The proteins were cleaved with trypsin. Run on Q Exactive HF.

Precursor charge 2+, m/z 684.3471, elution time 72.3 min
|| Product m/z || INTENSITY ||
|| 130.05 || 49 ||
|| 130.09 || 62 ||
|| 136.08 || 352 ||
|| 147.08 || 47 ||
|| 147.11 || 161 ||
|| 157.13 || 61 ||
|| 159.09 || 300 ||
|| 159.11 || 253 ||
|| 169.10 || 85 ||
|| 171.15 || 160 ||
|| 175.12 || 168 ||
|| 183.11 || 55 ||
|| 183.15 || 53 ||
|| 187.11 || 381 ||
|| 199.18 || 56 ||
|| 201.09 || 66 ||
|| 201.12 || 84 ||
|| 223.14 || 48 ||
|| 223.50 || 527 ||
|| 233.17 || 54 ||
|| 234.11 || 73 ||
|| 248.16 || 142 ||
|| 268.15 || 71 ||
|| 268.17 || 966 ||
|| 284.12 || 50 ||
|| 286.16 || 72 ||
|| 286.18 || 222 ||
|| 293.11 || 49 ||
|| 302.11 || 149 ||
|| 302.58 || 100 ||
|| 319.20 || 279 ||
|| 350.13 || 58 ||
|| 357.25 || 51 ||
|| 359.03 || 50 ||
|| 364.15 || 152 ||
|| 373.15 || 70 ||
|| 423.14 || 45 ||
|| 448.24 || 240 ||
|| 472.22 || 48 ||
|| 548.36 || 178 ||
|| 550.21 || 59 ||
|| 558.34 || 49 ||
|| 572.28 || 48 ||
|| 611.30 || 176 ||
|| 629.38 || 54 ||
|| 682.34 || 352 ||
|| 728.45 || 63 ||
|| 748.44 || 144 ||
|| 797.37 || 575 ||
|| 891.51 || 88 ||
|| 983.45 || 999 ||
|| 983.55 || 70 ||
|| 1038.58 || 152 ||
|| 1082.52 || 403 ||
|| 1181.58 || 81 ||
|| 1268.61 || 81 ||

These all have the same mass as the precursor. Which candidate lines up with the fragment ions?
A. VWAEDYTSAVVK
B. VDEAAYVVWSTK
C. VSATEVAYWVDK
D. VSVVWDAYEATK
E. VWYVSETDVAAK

Answer: D
Matching the b and y ions to the spectrum gives 4 for A, 3 for B, 4 for C, 13 for D and 4 for E.

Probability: 0.99
Fragment ions: 130.09 y(1)-17 | 136.08 imm(Y) | 147.11 y(1) | 159.09 imm(W) | 159.11 a(2) | 169.10 b(2)-18 | 187.11 b(2) | 201.09 int. EA | 248.16 y(2) | 268.17 b(3)-18 | 286.16 int. VW | 286.18 b(3) | 293.11 int. YE | 302.11 int. WD | 319.20 y(3) | 350.13 int. DAY | 364.15 int. AYE | 373.15 int. WDA | 448.24 y(4) | 472.22 int. VWDA | 611.30 y(5) | 682.34 y(6) | 797.37 y(7) | 983.45 y(8) | 1082.52 y(9) | 1181.58 y(10) | 1268.61 y(11)